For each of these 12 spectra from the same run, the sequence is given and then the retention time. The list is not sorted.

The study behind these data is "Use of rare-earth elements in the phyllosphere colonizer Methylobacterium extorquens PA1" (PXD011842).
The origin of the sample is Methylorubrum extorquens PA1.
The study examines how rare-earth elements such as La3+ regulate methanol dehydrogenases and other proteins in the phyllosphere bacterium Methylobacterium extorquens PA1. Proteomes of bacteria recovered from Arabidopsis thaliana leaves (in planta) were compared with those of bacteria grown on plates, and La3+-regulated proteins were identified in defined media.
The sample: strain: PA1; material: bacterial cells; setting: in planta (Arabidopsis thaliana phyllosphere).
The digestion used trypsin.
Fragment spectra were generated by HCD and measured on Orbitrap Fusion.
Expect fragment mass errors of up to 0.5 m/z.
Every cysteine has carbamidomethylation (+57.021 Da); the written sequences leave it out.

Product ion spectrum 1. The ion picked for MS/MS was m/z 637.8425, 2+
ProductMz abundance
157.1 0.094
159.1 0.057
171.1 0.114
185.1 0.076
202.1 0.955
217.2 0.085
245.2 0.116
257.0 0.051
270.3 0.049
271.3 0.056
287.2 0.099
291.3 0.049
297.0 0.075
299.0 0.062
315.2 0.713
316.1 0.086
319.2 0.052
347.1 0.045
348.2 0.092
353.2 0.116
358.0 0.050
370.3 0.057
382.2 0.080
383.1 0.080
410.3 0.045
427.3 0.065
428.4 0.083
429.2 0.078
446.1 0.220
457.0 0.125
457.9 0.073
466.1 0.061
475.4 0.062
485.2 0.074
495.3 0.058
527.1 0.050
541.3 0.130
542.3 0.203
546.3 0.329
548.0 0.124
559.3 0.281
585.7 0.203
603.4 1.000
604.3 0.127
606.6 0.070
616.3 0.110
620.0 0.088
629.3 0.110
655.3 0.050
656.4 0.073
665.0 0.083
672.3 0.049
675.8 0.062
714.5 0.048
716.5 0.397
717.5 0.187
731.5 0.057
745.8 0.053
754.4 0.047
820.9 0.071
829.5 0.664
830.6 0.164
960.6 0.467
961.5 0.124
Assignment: SNIMLIGPTGSGK
Assignment confidence: high
Identified fragments: {"b2-NH3": 185.1, "b2": 202.1, "a3": 287.2, "y3": 291.3, "b3": 315.2, "y4": 348.2, "b4-H2O": 428.4, "b5-H2O": 541.3, "b5-NH3": 542.3, "y6": 546.3, "b5": 559.3, "y7": 603.4, "y7+i": 604.3, "b6-NH3": 655.3, "b6": 672.3, "y8": 716.5, "y8+i": 717.5, "y9": 829.5, "y9+i": 830.6, "y10": 960.6, "y10+i": 961.5}
tR = 52.8 min

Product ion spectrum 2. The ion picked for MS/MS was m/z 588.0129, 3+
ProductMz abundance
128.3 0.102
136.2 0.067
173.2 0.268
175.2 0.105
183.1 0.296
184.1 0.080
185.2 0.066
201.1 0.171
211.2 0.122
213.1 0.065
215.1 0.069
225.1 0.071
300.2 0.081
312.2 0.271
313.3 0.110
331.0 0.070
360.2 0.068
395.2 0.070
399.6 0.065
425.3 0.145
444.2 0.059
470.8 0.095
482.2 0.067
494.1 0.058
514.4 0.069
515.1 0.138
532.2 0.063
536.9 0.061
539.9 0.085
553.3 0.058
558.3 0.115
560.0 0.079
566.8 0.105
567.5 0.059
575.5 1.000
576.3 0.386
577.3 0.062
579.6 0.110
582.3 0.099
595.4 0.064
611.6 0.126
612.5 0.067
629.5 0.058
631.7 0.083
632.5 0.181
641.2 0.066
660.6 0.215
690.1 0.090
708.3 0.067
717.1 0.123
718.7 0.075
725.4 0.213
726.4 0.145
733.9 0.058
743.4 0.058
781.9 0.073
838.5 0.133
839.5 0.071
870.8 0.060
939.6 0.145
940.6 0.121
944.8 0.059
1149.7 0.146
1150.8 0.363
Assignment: VTELGLPLTLNSVIHR
Assignment confidence: high
Identified fragments: {"a2": 173.2, "y1": 175.2, "b2-H2O": 183.1, "b2": 201.1, "y3^2": 213.1, "y2": 312.2, "y3": 425.3, "y8^2": 470.8, "b5-H2O": 482.2, "y10^2": 575.5, "p-H2O^3": 582.3, "b6-H2O": 595.4, "y11^2": 631.7, "y12^2 or b13-H2O^2": 660.6, "y13^2 or b14-H2O^2": 717.1, "y6": 725.4, "y7": 838.5, "y7+i": 839.5, "y8": 939.6, "y10": 1149.7}
tR = 78.9 min

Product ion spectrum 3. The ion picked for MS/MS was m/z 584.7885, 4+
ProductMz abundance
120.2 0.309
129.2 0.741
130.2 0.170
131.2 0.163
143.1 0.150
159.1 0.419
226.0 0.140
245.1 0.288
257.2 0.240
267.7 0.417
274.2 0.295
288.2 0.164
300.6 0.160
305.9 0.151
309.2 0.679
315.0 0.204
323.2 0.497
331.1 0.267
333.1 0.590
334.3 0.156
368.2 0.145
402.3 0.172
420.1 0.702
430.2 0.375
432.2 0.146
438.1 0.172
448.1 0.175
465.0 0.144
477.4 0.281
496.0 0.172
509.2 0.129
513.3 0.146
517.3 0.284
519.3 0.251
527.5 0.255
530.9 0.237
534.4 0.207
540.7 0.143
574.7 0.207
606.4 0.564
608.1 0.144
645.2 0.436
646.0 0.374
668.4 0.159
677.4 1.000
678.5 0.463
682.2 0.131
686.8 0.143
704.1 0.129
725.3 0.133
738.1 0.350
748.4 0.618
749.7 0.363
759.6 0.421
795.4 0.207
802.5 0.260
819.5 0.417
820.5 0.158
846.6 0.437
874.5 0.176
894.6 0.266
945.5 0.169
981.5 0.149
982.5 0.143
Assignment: AGKYPQPDDKAFQAAAASADWK
Assignment confidence: high
Identified fragments: {"F immonium": 120.2, "W immonium": 159.1, "b3": 257.2, "b6^2": 323.2, "y2": 333.1, "b4-H2O": 402.3, "b4": 420.1, "y3": 448.1, "b5": 517.3, "y4": 519.3, "y5": 606.4, "b6": 645.2, "y6": 677.4, "y6+i": 678.5, "y7": 748.4, "b14^2": 759.6, "y8": 819.5, "y8+i": 820.5, "y16^2": 846.6, "b19^2": 945.5}
tR = 51.5 min

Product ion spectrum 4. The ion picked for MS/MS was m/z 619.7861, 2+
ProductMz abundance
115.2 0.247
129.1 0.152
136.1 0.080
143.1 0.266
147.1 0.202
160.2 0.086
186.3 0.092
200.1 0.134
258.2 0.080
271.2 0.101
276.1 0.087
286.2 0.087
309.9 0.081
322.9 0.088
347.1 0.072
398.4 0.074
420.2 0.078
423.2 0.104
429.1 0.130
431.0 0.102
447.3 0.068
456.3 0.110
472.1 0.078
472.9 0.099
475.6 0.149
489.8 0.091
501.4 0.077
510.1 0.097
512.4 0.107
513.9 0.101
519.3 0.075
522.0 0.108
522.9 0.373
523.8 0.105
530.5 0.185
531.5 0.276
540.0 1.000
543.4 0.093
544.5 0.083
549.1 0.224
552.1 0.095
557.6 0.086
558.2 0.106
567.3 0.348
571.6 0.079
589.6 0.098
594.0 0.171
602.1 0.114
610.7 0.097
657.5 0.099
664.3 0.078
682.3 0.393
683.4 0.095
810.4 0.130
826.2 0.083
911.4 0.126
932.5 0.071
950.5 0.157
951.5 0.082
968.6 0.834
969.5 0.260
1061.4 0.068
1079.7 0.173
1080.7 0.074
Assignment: AAQGTQDGSFEK
Assignment confidence: high
Identified fragments: {"a2": 115.2, "y1-H2O": 129.1, "b2": 143.1, "y1": 147.1, "y2-H2O": 258.2, "b3": 271.2, "y2": 276.1, "y3": 423.2, "b5": 429.1, "y8-H2O^2": 447.3, "y8^2": 456.3, "y10-H2O^2": 540.0, "y10^2": 549.1, "y5": 567.3, "p-H2O^2": 610.7, "y6-H2O": 664.3, "y6": 682.3, "y6+i": 683.4, "y7": 810.4, "y8": 911.4, "y9-H2O": 950.5, "y9": 968.6, "y9+i": 969.5}
tR = 13.8 min

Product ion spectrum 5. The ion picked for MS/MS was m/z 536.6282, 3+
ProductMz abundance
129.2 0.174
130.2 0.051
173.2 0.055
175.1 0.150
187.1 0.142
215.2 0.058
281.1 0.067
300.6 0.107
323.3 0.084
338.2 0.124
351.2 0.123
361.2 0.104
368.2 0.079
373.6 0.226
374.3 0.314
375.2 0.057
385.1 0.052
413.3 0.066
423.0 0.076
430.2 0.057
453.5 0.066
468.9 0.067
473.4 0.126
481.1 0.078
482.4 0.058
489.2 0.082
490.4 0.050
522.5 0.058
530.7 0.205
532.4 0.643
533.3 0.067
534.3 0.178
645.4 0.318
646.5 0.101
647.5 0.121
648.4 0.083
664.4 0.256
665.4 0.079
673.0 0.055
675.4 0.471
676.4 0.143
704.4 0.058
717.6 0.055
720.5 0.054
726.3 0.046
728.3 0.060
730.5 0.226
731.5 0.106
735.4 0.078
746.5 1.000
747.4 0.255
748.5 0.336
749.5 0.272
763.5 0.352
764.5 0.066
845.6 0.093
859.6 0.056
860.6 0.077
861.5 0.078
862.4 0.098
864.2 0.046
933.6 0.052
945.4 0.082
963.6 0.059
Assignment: VNHPSEVVTIGQTVK
Assignment confidence: high
Identified fragments: {"y1-H2O": 129.2, "a3 or y6^2": 323.3, "b3": 351.2, "b4-H2O": 430.2, "p-H2O^3": 530.7, "y5": 532.4, "y5+i": 533.3, "y6": 645.4, "y6+i": 646.5, "b6": 664.4, "b6+i": 665.4, "b13-H2O^2": 673.0, "y7": 746.5, "y7+i": 747.4, "b7": 763.5, "b7+i": 764.5, "y8": 845.6, "b8": 862.4, "b9": 963.6}
tR = 35.4 min

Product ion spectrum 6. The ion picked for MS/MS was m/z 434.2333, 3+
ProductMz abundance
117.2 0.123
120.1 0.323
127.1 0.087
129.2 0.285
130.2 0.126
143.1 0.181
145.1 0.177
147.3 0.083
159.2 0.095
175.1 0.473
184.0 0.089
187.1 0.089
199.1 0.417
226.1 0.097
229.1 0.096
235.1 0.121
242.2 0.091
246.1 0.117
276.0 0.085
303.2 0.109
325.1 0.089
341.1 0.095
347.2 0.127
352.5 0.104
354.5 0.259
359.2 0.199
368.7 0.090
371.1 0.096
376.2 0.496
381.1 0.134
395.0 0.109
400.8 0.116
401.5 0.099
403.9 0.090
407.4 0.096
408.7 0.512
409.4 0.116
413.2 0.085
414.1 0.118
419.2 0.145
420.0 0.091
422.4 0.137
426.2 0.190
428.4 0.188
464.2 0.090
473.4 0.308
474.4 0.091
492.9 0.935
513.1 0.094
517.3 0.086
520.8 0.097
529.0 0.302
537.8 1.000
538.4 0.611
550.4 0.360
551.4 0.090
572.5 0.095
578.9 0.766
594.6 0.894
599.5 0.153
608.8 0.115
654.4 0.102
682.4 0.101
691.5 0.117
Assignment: LLEEGREDLAR
Assignment confidence: high
Identified fragments: {"y1": 175.1, "a2": 199.1, "y2": 246.1, "y3": 359.2, "y7^2": 408.7, "p-H2O^3": 428.4, "y8^2": 473.4, "y9^2": 537.8, "y10^2": 594.6}
tR = 30.7 min

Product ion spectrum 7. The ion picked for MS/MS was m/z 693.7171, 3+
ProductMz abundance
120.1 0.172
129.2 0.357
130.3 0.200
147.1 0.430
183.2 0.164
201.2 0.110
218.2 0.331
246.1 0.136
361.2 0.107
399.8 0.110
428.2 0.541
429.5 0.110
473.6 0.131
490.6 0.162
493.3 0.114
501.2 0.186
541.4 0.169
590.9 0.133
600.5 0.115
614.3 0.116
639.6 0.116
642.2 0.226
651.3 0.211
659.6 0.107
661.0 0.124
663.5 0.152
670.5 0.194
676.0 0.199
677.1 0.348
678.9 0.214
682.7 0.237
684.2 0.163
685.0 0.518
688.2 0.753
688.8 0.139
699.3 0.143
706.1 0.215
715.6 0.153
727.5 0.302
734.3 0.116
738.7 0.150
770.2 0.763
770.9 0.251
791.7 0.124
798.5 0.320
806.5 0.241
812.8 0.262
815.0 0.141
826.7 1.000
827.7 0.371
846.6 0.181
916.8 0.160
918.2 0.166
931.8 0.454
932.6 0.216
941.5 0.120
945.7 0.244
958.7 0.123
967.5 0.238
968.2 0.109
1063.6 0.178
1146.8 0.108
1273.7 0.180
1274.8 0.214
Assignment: SREQLIAFAEQHQIPIAK
Assignment confidence: high
Identified fragments: {"F immonium": 120.1, "y1-H2O": 129.2, "y1": 147.1, "y2-NH3": 201.2, "y2": 218.2, "b7^2": 399.8, "y4": 428.2, "b4": 501.2, "y5": 541.4, "b5": 614.3, "y12^2": 677.1, "b12^2": 706.1, "b6": 727.5, "b13^2": 770.2, "b7": 798.5, "y7": 806.5, "b14^2": 826.7, "b16^2": 931.8, "y9": 1063.6, "b11": 1273.7}
tR = 58.7 min

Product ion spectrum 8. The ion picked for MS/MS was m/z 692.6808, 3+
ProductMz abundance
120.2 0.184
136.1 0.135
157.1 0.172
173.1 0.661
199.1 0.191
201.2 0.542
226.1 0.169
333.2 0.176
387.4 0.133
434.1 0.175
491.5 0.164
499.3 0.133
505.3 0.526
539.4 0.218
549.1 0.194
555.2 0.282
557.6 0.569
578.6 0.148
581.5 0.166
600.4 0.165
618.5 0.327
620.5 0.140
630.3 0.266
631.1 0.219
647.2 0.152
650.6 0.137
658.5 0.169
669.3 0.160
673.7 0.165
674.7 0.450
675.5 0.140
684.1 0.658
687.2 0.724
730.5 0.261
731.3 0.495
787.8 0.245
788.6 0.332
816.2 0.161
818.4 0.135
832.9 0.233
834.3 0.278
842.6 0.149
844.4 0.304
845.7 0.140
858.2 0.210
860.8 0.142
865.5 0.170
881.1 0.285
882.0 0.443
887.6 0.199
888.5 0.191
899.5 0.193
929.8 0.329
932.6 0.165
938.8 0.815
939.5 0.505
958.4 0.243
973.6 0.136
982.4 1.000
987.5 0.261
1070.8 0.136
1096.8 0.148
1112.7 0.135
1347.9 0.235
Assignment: LSDGEDLSYDHLILATGTR
Assignment confidence: high
Identified fragments: {"Y immonium": 136.1, "y1-H2O": 157.1, "a2": 173.1, "b2": 201.2, "y3": 333.2, "y4": 434.1, "y9^2": 491.5, "y5": 505.3, "b10-H2O^2": 539.4, "y10^2": 549.1, "y6-H2O": 600.4, "y6": 618.5, "y11^2": 630.3, "b12^2 or y12^2": 673.7, "p-H2O^3": 687.2, "y13^2 or b7": 730.5, "y7": 731.3, "y14^2": 787.8, "y8": 844.4, "y16^2": 881.1, "y17^2": 938.8, "y18^2": 982.4, "y10": 1096.8}
tR = 68.1 min

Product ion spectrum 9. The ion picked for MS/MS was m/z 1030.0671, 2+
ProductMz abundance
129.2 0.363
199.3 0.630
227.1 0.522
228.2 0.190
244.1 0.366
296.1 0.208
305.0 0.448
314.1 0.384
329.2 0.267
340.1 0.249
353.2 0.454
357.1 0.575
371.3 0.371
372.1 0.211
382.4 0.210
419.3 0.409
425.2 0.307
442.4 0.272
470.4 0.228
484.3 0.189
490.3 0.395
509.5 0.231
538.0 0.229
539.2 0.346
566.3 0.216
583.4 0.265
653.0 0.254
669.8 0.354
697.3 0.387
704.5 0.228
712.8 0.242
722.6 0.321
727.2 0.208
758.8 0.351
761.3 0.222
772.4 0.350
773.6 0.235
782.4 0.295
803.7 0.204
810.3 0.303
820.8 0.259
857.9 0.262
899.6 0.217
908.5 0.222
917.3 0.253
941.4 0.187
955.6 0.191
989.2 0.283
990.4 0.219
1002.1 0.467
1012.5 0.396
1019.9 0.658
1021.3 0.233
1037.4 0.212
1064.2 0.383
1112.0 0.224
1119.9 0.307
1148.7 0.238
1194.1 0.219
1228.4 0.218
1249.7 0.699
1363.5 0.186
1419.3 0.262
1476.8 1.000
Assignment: ILLSGVGGITESDITLANASK
Assignment confidence: high
Identified fragments: {"y1-H2O": 129.2, "a2": 199.3, "b2": 227.1, "y3": 305.0, "b3": 340.1, "y4": 419.3, "b5": 484.3, "y5": 490.3, "b6": 583.4, "b8": 697.3, "y7": 704.5, "b9": 810.3, "y19^2": 917.3, "y10": 1019.9, "p-H2O^2": 1021.3, "y11": 1148.7, "y12": 1249.7, "y15": 1476.8}
tR = 81.1 min

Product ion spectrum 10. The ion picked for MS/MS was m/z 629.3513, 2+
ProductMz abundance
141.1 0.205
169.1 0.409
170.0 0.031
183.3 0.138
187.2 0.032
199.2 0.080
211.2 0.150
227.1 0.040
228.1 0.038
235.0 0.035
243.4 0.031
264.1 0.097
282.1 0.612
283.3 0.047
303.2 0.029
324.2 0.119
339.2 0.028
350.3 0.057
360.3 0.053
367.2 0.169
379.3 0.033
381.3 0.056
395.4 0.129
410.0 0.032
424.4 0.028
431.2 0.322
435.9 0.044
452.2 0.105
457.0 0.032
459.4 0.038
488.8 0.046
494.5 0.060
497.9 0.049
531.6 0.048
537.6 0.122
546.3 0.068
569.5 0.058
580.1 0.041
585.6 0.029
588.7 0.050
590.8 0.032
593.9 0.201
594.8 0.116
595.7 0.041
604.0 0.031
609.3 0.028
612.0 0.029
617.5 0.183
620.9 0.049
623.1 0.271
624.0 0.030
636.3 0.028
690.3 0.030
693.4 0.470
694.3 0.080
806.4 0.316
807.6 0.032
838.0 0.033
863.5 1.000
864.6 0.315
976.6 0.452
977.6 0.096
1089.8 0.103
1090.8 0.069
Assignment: APIIGIFDAGGAR
Assignment confidence: high
Identified fragments: {"a2": 141.1, "b2": 169.1, "b3-H2O": 264.1, "b3": 282.1, "y3": 303.2, "y4": 360.3, "a4": 367.2, "b4": 395.4, "y5": 431.2, "b5": 452.2, "y10^2": 488.8, "y6": 546.3, "y12^2": 593.9, "y7": 693.4, "y7+i": 694.3, "y8": 806.4, "y8+i": 807.6, "y9": 863.5, "y9+i": 864.6, "y10": 976.6, "y10+i": 977.6, "y11": 1089.8, "y11+i": 1090.8}
tR = 72.0 min

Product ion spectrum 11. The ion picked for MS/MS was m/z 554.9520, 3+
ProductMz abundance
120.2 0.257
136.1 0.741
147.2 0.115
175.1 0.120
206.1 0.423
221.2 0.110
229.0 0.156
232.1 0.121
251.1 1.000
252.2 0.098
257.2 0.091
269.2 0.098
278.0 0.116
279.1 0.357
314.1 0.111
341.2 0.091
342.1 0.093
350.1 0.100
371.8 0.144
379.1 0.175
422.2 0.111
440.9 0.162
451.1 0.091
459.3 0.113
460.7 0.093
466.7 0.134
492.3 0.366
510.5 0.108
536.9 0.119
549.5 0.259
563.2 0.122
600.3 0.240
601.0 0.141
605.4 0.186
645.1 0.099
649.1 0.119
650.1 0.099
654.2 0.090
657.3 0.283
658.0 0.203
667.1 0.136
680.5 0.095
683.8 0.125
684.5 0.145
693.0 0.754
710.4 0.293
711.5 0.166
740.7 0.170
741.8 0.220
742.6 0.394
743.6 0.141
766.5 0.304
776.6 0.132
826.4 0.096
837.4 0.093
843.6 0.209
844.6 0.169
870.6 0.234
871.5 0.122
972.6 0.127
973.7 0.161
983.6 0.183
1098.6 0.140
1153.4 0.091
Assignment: MFANTDLQHLLFGR
Assignment confidence: high
Identified fragments: {"F immonium": 120.2, "y1": 175.1, "y2": 232.1, "a2": 251.1, "b2": 279.1, "b3": 350.1, "y6^2": 371.8, "y3": 379.1, "y4": 492.3, "y10^2": 600.3, "y5": 605.4, "y11^2": 657.3, "y12^2": 693.0, "y6": 742.6, "y6+i": 743.6, "y13^2": 766.5, "y7": 870.6, "y7+i": 871.5, "y8": 983.6, "y9": 1098.6}
tR = 86.6 min

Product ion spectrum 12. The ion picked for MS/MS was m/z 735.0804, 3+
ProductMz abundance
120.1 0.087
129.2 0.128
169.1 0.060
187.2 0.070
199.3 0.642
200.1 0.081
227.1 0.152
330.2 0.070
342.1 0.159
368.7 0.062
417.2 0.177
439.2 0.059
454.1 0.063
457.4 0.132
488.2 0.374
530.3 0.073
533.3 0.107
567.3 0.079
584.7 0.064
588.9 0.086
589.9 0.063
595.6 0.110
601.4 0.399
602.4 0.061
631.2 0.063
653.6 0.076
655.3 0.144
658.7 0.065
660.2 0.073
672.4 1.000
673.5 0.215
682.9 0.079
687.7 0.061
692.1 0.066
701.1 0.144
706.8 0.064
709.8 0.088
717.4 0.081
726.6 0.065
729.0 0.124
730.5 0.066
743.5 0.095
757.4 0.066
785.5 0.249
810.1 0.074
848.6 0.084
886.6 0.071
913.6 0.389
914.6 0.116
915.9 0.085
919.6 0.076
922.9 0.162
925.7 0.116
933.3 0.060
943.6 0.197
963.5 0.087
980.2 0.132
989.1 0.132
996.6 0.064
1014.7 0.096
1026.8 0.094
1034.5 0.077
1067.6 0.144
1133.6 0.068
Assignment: IIDPLKFYQAAGTIALANQR
Assignment confidence: high
Identified fragments: {"F immonium": 120.1, "a2": 199.3, "b2": 227.1, "b3": 342.1, "y3": 417.2, "b4": 439.2, "y4": 488.2, "b10^2": 595.6, "y5": 601.4, "y5+i": 602.4, "y6-NH3": 655.3, "y6": 672.4, "y6+i": 673.5, "b13-H2O^2": 701.1, "b13^2": 709.8, "b14-H2O^2": 757.4, "y7": 785.5, "y8": 886.6, "y9": 943.6, "y18-H2O^2": 980.2, "y18^2": 989.1, "y10-H2O": 996.6, "y10": 1014.7, "y11-H2O": 1067.6}
tR = 88.4 min